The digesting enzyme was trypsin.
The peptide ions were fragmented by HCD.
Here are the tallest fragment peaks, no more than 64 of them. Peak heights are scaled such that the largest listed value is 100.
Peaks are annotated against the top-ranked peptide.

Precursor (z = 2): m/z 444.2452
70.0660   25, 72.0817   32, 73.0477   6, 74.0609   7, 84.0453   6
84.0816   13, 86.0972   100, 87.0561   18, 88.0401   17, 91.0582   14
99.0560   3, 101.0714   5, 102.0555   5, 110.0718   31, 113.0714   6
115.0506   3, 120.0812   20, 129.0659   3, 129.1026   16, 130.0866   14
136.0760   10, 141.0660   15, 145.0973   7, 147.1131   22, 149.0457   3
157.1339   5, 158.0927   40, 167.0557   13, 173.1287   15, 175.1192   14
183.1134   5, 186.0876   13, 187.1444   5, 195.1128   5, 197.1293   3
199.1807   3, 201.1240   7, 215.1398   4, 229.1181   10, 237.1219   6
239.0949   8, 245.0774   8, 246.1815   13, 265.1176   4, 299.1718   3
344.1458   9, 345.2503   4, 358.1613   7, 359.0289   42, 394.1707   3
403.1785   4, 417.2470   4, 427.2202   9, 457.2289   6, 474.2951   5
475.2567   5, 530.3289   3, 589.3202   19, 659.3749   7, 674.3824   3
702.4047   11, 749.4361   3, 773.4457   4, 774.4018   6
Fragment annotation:
147.1131 → y1+
246.1815 → y2+
345.2503 → y3+
474.2951 → y4+
589.3202 → y5+
702.4047 → y6+
773.4457 → y7+
186.0876 → b2+
299.1718 → b3+
129.1026 → y1-H2O+
130.0866 → y1-NH3+
87.0561 → a1+
158.0927 → a2+
201.1240 → internal LD-CO
229.1181 → internal LD
245.0774 → internal DE
344.1458 → internal DEV
358.1613 → internal LDE
457.2289 → internal LDEV
72.0817 → imm. V
84.0453 → imm. E-H2O
84.0816 → imm. K-NH3
86.0972 → imm. L/I
88.0401 → imm. D
102.0555 → imm. E
Proposed peptide: NALDEVVK (prob. 0.99)
Precursor error: -0.2 ppm
Backbone bonds with an ion: 7 of 7
Observed mass: 886.476 Da
Order not shown by the fragments: none